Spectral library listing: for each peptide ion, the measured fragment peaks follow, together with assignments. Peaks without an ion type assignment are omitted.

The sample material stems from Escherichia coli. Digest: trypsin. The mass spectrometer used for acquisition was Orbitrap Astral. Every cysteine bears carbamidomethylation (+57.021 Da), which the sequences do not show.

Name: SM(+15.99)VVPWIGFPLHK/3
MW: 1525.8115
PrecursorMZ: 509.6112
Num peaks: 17
110.071 28 imm. H
120.081 34 imm. F
159.091 40 imm. W
235.074 54 b2
256.144 37 internal PW-CO
266.160 40 y2-H2O
284.139 45 internal PW
284.171 67 y2
334.143 80 b3
348.202 17 internal PLH
405.216 28 a4
433.210 57 b4
494.308 70 y4
547.809 32 y9++
698.396 100 y6
716.341 38 b6
811.481 44 y7
Reliability: almost certain